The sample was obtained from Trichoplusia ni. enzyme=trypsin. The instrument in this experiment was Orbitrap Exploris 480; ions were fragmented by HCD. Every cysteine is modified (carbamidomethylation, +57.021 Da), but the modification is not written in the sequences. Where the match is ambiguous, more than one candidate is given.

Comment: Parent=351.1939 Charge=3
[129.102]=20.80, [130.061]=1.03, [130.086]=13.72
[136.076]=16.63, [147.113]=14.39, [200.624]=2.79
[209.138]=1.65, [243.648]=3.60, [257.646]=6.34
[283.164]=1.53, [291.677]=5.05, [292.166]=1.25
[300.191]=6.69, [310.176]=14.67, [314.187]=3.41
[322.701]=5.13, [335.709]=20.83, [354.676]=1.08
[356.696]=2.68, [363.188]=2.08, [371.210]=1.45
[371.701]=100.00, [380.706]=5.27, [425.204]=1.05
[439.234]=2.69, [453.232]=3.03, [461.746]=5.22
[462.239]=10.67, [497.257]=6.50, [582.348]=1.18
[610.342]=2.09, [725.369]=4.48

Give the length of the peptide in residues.
The peptide is 8 residues long.

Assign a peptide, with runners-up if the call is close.
SRRNLDYK
Reliability: 0.99

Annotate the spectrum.
  129.102 y1-H2O
  130.086 y1-NH3
  136.076 immonium Y
  147.113 y1
  200.624 b3²⁺
  257.646 b4²⁺
  292.166 y2-H2O
  310.176 y2
  314.187 b5²⁺
  363.188 b6-NH3²⁺
  371.701 b6²⁺
  425.204 y3
  453.232 b7²⁺
  497.257 b4-NH3
  610.342 b5-NH3
  725.369 b6-NH3

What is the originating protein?
RNA-splicing ligase RtcB homolog (LOC113508025, A0A7E5X325), residues 440 to 447.